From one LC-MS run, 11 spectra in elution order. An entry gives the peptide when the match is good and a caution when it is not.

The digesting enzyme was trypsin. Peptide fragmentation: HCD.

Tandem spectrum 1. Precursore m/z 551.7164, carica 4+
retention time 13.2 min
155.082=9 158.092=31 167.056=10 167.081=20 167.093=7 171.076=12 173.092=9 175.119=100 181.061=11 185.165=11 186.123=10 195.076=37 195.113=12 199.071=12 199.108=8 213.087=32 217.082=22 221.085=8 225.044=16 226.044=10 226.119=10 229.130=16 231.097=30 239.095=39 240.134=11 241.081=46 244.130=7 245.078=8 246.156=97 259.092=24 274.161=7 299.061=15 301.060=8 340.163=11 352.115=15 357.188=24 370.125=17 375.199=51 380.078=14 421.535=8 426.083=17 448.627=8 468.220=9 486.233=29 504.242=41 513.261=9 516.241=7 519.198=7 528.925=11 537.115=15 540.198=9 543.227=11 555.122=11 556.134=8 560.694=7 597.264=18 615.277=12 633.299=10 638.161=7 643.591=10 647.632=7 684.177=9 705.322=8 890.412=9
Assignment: EEEEEEEERKSEEEEAR with a calcium ion in place of two protons (+37.947 Da) (unlocalised)
Assignment confidence: 0.90
Fragment annotation:
155.082=9 [?] 158.092=31 [y1-NH3] 167.056=10 [?] 167.081=20 [?] 167.093=7 [?] 171.076=12 [?] 173.092=9 [?] 175.119=100 [y1] 181.061=11 [?] 185.165=11 [?] 186.123=10 [?] 195.076=37 [?] 195.113=12 [?] 199.071=12 [SE-H2O internal] 199.108=8 [?] 213.087=32 [?] 217.082=22 [SE internal] 221.085=8 [?] 225.044=16 [?] 226.044=10 [?] 226.119=10 [?] 229.130=16 [y2-NH3] 231.097=30 [a2] 239.095=39 [?] 240.134=11 [?] 241.081=46 [b2-H2O] 244.130=7 [?] 245.078=8 [?] 246.156=97 [y2] 259.092=24 [b2] 274.161=7 [?] 299.061=15 [?] 301.060=8 [?] 340.163=11 [?] 352.115=15 [?] 357.188=24 [y3-H2O] 370.125=17 [?] 375.199=51 [y3] 380.078=14 [?] 421.535=8 [y10(3+)] 426.083=17 [b3] 448.627=8 [?] 468.220=9 [?] 486.233=29 [y4-H2O] 504.242=41 [y4] 513.261=9 [?] 516.241=7 [?] 519.198=7 [?] 528.925=11 [?] 537.115=15 [b4-H2O] 540.198=9 [?] 543.227=11 [?] 555.122=11 [b4] 556.134=8 [?] 560.694=7 [?] 597.264=18 [?] 615.277=12 [y5-H2O] 633.299=10 [?] 638.161=7 [?] 643.591=10 [?] 647.632=7 [?] 684.177=9 [b5] 705.322=8 [?] 890.412=9 [?]

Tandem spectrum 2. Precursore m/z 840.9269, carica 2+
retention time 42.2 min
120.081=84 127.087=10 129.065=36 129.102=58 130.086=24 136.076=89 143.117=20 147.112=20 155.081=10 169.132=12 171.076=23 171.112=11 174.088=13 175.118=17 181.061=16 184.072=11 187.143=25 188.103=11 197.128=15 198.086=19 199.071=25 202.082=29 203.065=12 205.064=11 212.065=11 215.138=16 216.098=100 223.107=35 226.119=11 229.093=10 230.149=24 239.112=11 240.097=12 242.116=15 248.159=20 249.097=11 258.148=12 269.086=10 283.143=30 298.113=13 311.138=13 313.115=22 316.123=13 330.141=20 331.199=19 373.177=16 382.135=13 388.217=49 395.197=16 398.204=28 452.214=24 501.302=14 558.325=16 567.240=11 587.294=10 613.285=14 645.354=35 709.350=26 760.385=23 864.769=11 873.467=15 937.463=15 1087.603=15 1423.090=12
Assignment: TNNSLTIIDSGIGM(+15.99)TK
Assignment confidence: 0.60
Alternative assignments: TNNTLSIIDSGIGM(+15.99)TK, 0.30
Different peptides fit this precursor.
Fragment annotation, assuming the first:
120.081=84 [?] 127.087=10 [?] 129.065=36 [?] 129.102=58 [y1-H2O] 130.086=24 [y1-NH3] 136.076=89 [?] 143.117=20 [?] 147.112=20 [y1] 155.081=10 [?] 169.132=12 [?] 171.076=23 [?] 171.112=11 [?] 174.088=13 [?] 175.118=17 [?] 181.061=16 [?] 184.072=11 [?] 187.143=25 [?] 188.103=11 [a2] 197.128=15 [?] 198.086=19 [b2-H2O] 199.071=25 [b2-NH3] 202.082=29 [?] 203.065=12 [?] 205.064=11 [?] 212.065=11 [?] 215.138=16 [?] 216.098=100 [b2] 223.107=35 [?] 226.119=11 [?] 229.093=10 [?] 230.149=24 [y2-H2O] 239.112=11 [?] 240.097=12 [?] 242.116=15 [?] 248.159=20 [y2] 249.097=11 [?] 258.148=12 [?] 269.086=10 [?] 283.143=30 [?] 298.113=13 [NNS-H2O internal] 311.138=13 [?] 313.115=22 [b3-NH3] 316.123=13 [NNS internal] 330.141=20 [b3] 331.199=19 [y3-CH4SO] 373.177=16 [?] 382.135=13 [?] 388.217=49 [y4-CH4SO] 395.197=16 [y3] 398.204=28 [?] 452.214=24 [y4] 501.302=14 [y5-CH4SO] 558.325=16 [y6-CH4SO] 567.240=11 [?] 587.294=10 [?] 613.285=14 [b6-H2O] 645.354=35 [y7-CH4SO] 709.350=26 [y7] 760.385=23 [y8-CH4SO] 864.769=11 [?] 873.467=15 [y9-CH4SO] 937.463=15 [y9] 1087.603=15 [?] 1423.090=12 [?]

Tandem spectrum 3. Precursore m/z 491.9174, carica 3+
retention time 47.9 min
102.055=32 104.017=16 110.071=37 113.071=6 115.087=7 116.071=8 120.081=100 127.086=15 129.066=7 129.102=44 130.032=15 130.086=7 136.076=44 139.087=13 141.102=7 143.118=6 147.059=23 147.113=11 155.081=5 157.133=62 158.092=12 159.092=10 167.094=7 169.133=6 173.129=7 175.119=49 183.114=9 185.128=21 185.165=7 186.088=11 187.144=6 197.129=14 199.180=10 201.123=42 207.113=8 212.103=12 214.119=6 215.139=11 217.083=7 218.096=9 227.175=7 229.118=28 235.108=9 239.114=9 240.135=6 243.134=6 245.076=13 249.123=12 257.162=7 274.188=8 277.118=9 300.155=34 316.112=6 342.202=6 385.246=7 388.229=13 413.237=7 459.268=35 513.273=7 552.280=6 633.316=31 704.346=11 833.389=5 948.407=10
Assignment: AIDLIDEAC(+71.04)ANVR
Assignment confidence: 0.90
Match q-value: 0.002
Fragment annotation:
102.055=32 [immonium E] 104.017=16 [?] 110.071=37 [?] 113.071=6 [?] 115.087=7 [?] 116.071=8 [?] 120.081=100 [?] 127.086=15 [?] 129.066=7 [?] 129.102=44 [?] 130.032=15 [?] 130.086=7 [?] 136.076=44 [?] 139.087=13 [?] 141.102=7 [?] 143.118=6 [?] 147.059=23 [?] 147.113=11 [?] 155.081=5 [?] 157.133=62 [a2] 158.092=12 [y1-NH3] 159.092=10 [?] 167.094=7 [?] 169.133=6 [?] 173.129=7 [?] 175.119=49 [y1] 183.114=9 [?] 185.128=21 [b2] 185.165=7 [?] 186.088=11 [?] 187.144=6 [?] 197.129=14 [?] 199.180=10 [?] 201.123=42 [?] 207.113=8 [?] 212.103=12 [?] 214.119=6 [?] 215.139=11 [?] 217.083=7 [?] 218.096=9 [?] 227.175=7 [?] 229.118=28 [?] 235.108=9 [?] 239.114=9 [?] 240.135=6 [?] 243.134=6 [?] 245.076=13 [?] 249.123=12 [?] 257.162=7 [y2-NH3] 274.188=8 [y2] 277.118=9 [?] 300.155=34 [b3] 316.112=6 [DEA internal] 342.202=6 [IDL internal] 385.246=7 [a4] 388.229=13 [y3] 413.237=7 [b4] 459.268=35 [y4] 513.273=7 [?] 552.280=6 [?] 633.316=31 [y5] 704.346=11 [y6] 833.389=5 [y7] 948.407=10 [y8]

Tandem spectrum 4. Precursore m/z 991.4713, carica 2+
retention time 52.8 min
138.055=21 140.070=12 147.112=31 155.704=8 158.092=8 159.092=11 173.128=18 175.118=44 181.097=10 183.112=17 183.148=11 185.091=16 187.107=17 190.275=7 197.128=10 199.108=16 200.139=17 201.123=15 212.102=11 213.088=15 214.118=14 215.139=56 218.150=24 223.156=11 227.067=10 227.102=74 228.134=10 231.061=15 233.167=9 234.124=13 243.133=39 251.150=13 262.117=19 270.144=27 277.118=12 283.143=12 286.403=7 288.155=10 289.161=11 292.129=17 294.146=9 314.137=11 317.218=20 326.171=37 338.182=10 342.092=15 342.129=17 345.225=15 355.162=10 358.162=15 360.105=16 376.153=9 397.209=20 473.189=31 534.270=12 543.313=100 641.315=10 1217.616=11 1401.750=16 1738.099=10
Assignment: LEDDVNFYQTVDPEVAK
Assignment confidence: 0.90
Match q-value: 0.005
Fragment annotation:
138.055=21 [?] 140.070=12 [?] 147.112=31 [y1] 155.704=8 [?] 158.092=8 [?] 159.092=11 [?] 173.128=18 [?] 175.118=44 [?] 181.097=10 [?] 183.112=17 [?] 183.148=11 [?] 185.091=16 [?] 187.107=17 [?] 190.275=7 [?] 197.128=10 [?] 199.108=16 [?] 200.139=17 [y2-H2O] 201.123=15 [y2-NH3] 212.102=11 [?] 213.088=15 [?] 214.118=14 [?] 215.139=56 [a2] 218.150=24 [y2] 223.156=11 [?] 227.067=10 [?] 227.102=74 [?] 228.134=10 [?] 231.061=15 [?] 233.167=9 [?] 234.124=13 [?] 243.133=39 [b2] 251.150=13 [?] 262.117=19 [?] 270.144=27 [?] 277.118=12 [?] 283.143=12 [?] 286.403=7 [?] 288.155=10 [?] 289.161=11 [?] 292.129=17 [?] 294.146=9 [?] 314.137=11 [?] 317.218=20 [y3] 326.171=37 [PEV internal] 338.182=10 [?] 342.092=15 [EDD-H2O internal] 342.129=17 [DPE internal] 345.225=15 [?] 355.162=10 [?] 358.162=15 [b3] 360.105=16 [EDD internal] 376.153=9 [?] 397.209=20 [PEVA internal] 473.189=31 [b4] 534.270=12 [?] 543.313=100 [y5] 641.315=10 [y6-NH3] 1217.616=11 [?] 1401.750=16 [?] 1738.099=10 [?]

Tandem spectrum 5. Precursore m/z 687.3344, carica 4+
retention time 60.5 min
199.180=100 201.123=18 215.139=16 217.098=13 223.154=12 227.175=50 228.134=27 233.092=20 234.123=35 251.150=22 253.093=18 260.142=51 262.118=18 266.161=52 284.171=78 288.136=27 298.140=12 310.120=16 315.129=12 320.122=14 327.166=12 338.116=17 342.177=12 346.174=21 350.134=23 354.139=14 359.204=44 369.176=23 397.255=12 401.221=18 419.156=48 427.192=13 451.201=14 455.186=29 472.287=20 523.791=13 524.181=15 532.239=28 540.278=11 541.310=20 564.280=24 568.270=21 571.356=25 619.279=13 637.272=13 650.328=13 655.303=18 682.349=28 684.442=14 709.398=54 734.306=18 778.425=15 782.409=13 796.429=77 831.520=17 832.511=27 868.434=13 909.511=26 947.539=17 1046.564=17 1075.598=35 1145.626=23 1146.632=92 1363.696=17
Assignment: not identified

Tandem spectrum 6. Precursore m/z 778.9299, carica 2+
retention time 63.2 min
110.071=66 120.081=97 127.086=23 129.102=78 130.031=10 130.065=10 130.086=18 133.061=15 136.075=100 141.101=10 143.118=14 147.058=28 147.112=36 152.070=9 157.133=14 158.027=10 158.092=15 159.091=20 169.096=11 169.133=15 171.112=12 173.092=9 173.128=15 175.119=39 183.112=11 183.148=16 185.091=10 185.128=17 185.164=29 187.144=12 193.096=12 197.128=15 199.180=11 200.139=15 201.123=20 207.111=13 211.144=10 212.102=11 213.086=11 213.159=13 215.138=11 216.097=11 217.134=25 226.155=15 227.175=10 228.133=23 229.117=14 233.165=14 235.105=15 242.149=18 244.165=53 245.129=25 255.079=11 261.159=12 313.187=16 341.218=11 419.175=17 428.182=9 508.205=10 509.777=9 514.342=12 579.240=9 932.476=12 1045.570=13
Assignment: no confident match

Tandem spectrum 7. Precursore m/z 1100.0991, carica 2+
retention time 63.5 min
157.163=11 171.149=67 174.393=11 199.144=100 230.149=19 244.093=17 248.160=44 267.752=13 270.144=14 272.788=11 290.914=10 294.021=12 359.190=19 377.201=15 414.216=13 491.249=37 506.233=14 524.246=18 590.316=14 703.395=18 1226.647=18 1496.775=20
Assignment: VVVSTSSSLLHTAVDLVNETK
Assignment confidence: 0.90
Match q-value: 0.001
Fragment annotation:
157.163=11 [?] 171.149=67 [a2] 174.393=11 [?] 199.144=100 [b2] 230.149=19 [y2-H2O] 244.093=17 [NE internal] 248.160=44 [y2] 267.752=13 [?] 270.144=14 [?] 272.788=11 [?] 290.914=10 [?] 294.021=12 [?] 359.190=19 [y3-H2O] 377.201=15 [y3] 414.216=13 [?] 491.249=37 [y4] 506.233=14 [?] 524.246=18 [?] 590.316=14 [y5] 703.395=18 [y6] 1226.647=18 [y11] 1496.775=20 [b15]

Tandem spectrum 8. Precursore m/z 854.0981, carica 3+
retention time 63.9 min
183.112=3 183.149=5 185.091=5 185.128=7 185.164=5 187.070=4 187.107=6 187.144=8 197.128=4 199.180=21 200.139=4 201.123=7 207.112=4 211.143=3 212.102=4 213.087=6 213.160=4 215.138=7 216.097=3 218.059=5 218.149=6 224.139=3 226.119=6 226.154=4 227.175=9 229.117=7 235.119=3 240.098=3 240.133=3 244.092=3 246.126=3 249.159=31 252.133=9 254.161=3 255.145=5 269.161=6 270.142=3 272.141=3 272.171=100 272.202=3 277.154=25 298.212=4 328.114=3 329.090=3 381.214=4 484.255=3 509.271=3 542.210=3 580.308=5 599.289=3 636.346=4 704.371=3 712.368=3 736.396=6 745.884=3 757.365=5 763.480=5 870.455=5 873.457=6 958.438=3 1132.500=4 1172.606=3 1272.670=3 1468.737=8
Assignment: YLVEQGC(+57.02)IKPLC(+57.02)DLLIC(+57.02)PDPR picked at isotope +1
Assignment confidence: 0.90
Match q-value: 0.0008
Fragment annotation:
183.112=3 [?] 183.149=5 [PL-CO internal] 185.091=5 [PD-CO internal] 185.128=7 [?] 185.164=5 [LV-CO internal] 187.070=4 [?] 187.107=6 [?] 187.144=8 [?] 197.128=4 [?] 199.180=21 [LL-CO internal] 200.139=4 [?] 201.123=7 [VE-CO internal] 207.112=4 [?] 211.143=3 [PL internal] 212.102=4 [?] 213.087=6 [PD internal] 213.160=4 [LV internal] 215.138=7 [?] 216.097=3 [?] 218.059=5 [GC(+57.02) internal] 218.149=6 [?] 224.139=3 [?] 226.119=6 [?] 226.154=4 [KP internal] 227.175=9 [LL internal] 229.117=7 [VE internal] 235.119=3 [?] 240.098=3 [?] 240.133=3 [?] 244.092=3 [?] 246.126=3 [?] 249.159=31 [a2] 252.133=9 [?] 254.161=3 [y2-H2O] 255.145=5 [y2-NH3] 269.161=6 [?] 270.142=3 [?] 272.141=3 [?] 272.171=100 [y2] 272.202=3 [?] 277.154=25 [b2] 298.212=4 [?] 328.114=3 [?] 329.090=3 [?] 381.214=4 [?] 484.255=3 [y4] 509.271=3 [?] 542.210=3 [?] 580.308=5 [?] 599.289=3 [PLC(+57.02)DL internal] 636.346=4 [?] 704.371=3 [?] 712.368=3 [PLC(+57.02)DLL internal] 736.396=6 [?] 745.884=3 [?] 757.365=5 [y6] 763.480=5 [?] 870.455=5 [y7] 873.457=6 [?] 958.438=3 [?] 1132.500=4 [?] 1172.606=3 [?] 1272.670=3 [?] 1468.737=8 [y12]

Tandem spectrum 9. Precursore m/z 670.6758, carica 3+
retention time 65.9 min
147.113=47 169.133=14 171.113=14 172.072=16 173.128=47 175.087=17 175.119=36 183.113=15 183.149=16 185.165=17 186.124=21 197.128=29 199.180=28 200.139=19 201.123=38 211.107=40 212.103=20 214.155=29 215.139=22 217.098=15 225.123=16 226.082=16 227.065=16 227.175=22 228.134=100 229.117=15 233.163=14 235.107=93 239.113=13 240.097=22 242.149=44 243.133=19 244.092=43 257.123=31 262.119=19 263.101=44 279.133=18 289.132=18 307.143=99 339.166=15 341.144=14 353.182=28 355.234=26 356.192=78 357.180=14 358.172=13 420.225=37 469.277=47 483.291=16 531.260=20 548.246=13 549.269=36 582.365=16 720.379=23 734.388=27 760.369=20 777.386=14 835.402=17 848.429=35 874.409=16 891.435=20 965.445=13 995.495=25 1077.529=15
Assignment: VQQLLQDFFNGK(+43.01)ELC(+57.02)K
Assignment confidence: 0.90
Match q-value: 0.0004
Fragment annotation:
147.113=47 [y1] 169.133=14 [?] 171.113=14 [?] 172.072=16 [?] 173.128=47 [?] 175.087=17 [?] 175.119=36 [?] 183.113=15 [?] 183.149=16 [?] 185.165=17 [?] 186.124=21 [?] 197.128=29 [?] 199.180=28 [?] 200.139=19 [a2] 201.123=38 [?] 211.107=40 [b2-NH3] 212.103=20 [?] 214.155=29 [?] 215.139=22 [?] 217.098=15 [?] 225.123=16 [?] 226.082=16 [?] 227.065=16 [?] 227.175=22 [?] 228.134=100 [b2] 229.117=15 [?] 233.163=14 [?] 235.107=93 [?] 239.113=13 [?] 240.097=22 [?] 242.149=44 [?] 243.133=19 [?] 244.092=43 [?] 257.123=31 [?] 262.119=19 [?] 263.101=44 [?] 279.133=18 [?] 289.132=18 [y2-H2O] 307.143=99 [y2] 339.166=15 [b3-NH3] 341.144=14 [?] 353.182=28 [?] 355.234=26 [QLL internal] 356.192=78 [b3] 357.180=14 [?] 358.172=13 [GK(+43.01)E internal] 420.225=37 [y3] 469.277=47 [b4] 483.291=16 [QQLL internal] 531.260=20 [y4-H2O] 548.246=13 [?] 549.269=36 [y4] 582.365=16 [b5] 720.379=23 [?] 734.388=27 [?] 760.369=20 [y6-NH3] 777.386=14 [y6] 835.402=17 [?] 848.429=35 [?] 874.409=16 [y7-NH3] 891.435=20 [y7] 965.445=13 [?] 995.495=25 [?] 1077.529=15 [?]

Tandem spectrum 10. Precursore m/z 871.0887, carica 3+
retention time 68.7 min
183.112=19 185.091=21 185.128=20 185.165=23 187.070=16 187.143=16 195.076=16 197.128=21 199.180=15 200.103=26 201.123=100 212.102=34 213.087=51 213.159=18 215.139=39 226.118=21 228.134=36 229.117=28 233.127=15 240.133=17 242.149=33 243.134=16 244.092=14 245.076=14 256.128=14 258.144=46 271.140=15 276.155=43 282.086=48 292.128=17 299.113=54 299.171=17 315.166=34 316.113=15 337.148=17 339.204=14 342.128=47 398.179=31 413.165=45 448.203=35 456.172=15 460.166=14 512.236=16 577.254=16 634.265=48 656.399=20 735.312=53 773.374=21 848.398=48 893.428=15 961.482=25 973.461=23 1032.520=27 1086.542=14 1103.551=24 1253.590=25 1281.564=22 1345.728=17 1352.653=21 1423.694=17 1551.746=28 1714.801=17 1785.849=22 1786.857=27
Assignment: unidentified

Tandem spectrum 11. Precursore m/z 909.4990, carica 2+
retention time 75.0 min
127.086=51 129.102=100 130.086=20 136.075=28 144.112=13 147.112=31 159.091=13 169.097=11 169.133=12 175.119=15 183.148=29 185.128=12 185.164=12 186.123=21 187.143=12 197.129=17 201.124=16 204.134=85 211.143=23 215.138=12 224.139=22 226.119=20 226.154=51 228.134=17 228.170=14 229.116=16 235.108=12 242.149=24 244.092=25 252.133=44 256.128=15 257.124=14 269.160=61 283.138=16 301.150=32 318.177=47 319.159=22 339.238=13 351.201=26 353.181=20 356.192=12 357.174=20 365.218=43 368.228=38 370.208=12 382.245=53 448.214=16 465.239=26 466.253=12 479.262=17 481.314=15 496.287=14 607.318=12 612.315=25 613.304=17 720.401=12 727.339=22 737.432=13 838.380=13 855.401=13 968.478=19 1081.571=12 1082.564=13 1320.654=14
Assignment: IPK(+43.01)VQQLLQDFFNGK
Assignment confidence: 0.85
Fragment annotation:
127.086=51 [?] 129.102=100 [y1-H2O] 130.086=20 [y1-NH3] 136.075=28 [?] 144.112=13 [?] 147.112=31 [y1] 159.091=13 [?] 169.097=11 [?] 169.133=12 [?] 175.119=15 [?] 183.148=29 [a2] 185.128=12 [?] 185.164=12 [?] 186.123=21 [y2-H2O] 187.143=12 [?] 197.129=17 [?] 201.124=16 [?] 204.134=85 [y2] 211.143=23 [b2] 215.138=12 [?] 224.139=22 [?] 226.119=20 [?] 226.154=51 [?] 228.134=17 [?] 228.170=14 [?] 229.116=16 [?] 235.108=12 [?] 242.149=24 [?] 244.092=25 [?] 252.133=44 [?] 256.128=15 [?] 257.124=14 [?] 269.160=61 [?] 283.138=16 [?] 301.150=32 [y3-NH3] 318.177=47 [y3] 319.159=22 [?] 339.238=13 [?] 351.201=26 [?] 353.181=20 [?] 356.192=12 [VQQ internal] 357.174=20 [LQD internal] 365.218=43 [b3-NH3] 368.228=38 [PK(+43.01)V internal] 370.208=12 [QQL internal] 382.245=53 [b3] 448.214=16 [y4-NH3] 465.239=26 [y4] 466.253=12 [?] 479.262=17 [?] 481.314=15 [b4] 496.287=14 [PK(+43.01)VQ internal] 607.318=12 [?] 612.315=25 [y5] 613.304=17 [?] 720.401=12 [b6-NH3] 727.339=22 [y6] 737.432=13 [b6] 838.380=13 [y7-NH3] 855.401=13 [y7] 968.478=19 [y8] 1081.571=12 [y9] 1082.564=13 [?] 1320.654=14 [y11-NH3]